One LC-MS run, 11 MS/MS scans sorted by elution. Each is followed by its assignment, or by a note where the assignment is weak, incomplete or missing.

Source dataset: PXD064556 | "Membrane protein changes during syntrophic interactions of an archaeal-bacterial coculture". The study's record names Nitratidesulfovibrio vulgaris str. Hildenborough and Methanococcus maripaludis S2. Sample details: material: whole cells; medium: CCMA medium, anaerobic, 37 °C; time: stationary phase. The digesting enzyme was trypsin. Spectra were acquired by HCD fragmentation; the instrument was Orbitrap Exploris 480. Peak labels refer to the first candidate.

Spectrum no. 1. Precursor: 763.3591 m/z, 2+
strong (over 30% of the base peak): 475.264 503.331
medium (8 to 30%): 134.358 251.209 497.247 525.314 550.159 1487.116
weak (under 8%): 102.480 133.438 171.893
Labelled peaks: -
First choice: unidentified
Precursor neutral mass: 1524.704 Da

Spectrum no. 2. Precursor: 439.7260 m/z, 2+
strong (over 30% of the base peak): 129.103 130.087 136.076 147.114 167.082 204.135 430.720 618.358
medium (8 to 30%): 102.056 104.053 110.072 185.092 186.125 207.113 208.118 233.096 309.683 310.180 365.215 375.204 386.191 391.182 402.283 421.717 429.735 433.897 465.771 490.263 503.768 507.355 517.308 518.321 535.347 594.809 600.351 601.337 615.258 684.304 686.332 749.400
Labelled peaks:
m/z 147.114: y1 +K
m/z 402.283: y3 +RV
m/z 517.308: y4 +D
m/z 618.358: y5 +T
m/z 309.683: y5²⁺
m/z 749.400: y6 +M
m/z 375.204: y6²⁺
m/z 129.103: y1-H2O
m/z 130.087: y1-NH3
m/z 600.351: y5-H2O
m/z 601.337: y5-NH3
m/z 615.258: b5-H2O
m/z 102.056: a1
m/z 233.096: a2
m/z 430.720: parent-H2O²⁺
m/z 104.053: immonium M
First choice: EMTDRVK
Assignment confidence: 95%
From protein: F420-non-reducing hydrogenase vhu iron-sulfur subunit D (vhuD, Q6LWL3)
Precursor neutral mass: 877.437 Da

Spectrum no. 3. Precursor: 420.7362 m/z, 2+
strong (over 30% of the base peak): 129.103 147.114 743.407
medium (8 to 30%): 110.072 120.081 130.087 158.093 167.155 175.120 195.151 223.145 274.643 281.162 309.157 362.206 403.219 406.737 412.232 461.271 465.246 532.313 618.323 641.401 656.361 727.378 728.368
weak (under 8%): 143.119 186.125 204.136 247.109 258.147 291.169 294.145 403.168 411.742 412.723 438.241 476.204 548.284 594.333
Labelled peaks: -
First choice: unknown
Precursor neutral mass: 839.458 Da

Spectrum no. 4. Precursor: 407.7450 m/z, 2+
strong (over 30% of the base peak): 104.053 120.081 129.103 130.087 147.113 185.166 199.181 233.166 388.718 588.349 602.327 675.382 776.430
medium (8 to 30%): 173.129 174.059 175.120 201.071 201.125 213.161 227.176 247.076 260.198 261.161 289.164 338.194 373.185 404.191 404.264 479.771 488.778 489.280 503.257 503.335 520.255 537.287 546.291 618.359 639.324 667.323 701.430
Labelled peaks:
m/z 175.120: y1 +R
m/z 289.164: y3 +GG
m/z 404.191: y4 +D
m/z 503.257: y5 +V
m/z 602.327: y6 +V
m/z 213.161: b2 +LV
m/z 185.166: a2
First choice: LVVVDGGR
Assignment confidence: 90%
From protein: ABC transporter, ATP-binding protein/permease protein (DVU_1017, Q72DB2)
Precursor neutral mass: 813.475 Da
Probable second peptide in the scan: MDSLTGDVTKR (3+), giving b2 247.076, y3 404.264, y4 503.335, y5 618.359, y6 675.382, y7 776.430

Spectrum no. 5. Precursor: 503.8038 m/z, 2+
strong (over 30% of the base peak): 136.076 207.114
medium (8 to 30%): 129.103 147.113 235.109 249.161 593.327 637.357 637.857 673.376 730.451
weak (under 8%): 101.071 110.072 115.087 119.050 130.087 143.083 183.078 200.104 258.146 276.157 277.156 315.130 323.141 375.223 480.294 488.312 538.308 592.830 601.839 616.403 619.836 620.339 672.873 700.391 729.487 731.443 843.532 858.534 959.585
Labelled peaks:
m/z 147.113: y1 +K
m/z 730.451: y6
m/z 843.532: y7 +L
m/z 277.156: b2 +YL
m/z 129.103: y1-H2O
m/z 130.087: y1-NH3
m/z 249.161: a2
m/z 136.076: immonium Y
First choice: YLDILNKK
Assignment confidence: 35%
Competing matches: EFLKVLEK isolated at M+1 (25%)
Another sequence also explains some of the peaks.
Precursor neutral mass: 1005.593 Da

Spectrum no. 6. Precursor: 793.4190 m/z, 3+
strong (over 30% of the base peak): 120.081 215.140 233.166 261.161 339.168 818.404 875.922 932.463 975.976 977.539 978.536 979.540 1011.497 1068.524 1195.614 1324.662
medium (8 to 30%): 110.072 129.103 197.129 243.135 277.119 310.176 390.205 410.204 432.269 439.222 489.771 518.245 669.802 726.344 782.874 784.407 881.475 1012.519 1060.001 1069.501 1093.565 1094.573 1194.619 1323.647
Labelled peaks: -
First choice: unknown
Precursor neutral mass: 2377.235 Da

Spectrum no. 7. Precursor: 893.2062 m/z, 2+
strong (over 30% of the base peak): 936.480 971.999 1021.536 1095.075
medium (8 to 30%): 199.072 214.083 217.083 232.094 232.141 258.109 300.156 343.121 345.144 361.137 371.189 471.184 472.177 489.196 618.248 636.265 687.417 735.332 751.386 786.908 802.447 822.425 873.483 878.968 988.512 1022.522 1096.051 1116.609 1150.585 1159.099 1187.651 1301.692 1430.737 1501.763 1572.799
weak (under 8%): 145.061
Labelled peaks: -
First choice: no confident match
Precursor neutral mass: 1784.398 Da

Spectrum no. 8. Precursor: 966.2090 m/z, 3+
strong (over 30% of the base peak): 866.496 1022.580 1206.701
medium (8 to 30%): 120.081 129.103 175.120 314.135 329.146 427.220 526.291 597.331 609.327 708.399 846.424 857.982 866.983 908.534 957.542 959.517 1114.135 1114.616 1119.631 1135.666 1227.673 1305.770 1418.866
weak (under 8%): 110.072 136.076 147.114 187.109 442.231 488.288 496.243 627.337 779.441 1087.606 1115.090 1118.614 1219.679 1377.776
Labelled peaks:
m/z 147.114: y1 +K
m/z 846.424: y8
m/z 959.517: y9 +L
m/z 1087.606: y10 +K
m/z 1227.673: y23²⁺
m/z 329.146: b3 +DVN
m/z 442.231: b4 +I
m/z 1118.614: b21²⁺
m/z 129.103: y1-H2O
m/z 187.109: a2
First choice: DVNINIGEKVSVLNAEIKLADIEAEAK isolated at M+1
Assignment confidence: 90%
Precursor neutral mass: 2895.605 Da (M+1 peak)
Probable second peptide in the scan: SLPSELVAINGHLLALER (2+), giving y1 175.120, y4 488.288, b6 627.337, y8 908.534, y9 1022.580, y10 1135.666, y11 1206.701, y12 1305.770

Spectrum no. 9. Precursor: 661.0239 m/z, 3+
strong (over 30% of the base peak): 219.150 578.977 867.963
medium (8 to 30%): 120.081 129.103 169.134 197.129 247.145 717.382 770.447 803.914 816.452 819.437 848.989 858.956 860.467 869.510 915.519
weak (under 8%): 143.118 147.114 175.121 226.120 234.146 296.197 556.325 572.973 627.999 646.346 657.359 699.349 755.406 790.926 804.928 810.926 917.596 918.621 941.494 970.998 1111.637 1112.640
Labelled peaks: -
First choice: unknown
Precursor neutral mass: 1980.050 Da

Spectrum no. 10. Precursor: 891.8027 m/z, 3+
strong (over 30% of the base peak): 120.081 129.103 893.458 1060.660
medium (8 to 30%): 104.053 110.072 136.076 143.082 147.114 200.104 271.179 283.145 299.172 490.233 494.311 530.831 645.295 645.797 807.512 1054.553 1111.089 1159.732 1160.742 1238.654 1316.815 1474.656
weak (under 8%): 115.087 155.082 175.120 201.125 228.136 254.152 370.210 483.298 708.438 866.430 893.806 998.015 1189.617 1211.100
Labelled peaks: -
First choice: not identified
Precursor neutral mass: 2672.386 Da

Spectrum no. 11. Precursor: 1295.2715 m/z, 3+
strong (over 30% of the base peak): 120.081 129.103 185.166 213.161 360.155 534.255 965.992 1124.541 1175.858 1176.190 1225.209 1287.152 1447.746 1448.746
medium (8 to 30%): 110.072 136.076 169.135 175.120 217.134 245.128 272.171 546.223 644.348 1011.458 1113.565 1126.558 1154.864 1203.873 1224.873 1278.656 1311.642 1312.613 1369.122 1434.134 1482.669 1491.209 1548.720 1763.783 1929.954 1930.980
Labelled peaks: -
First choice: unassigned
Precursor neutral mass: 3882.793 Da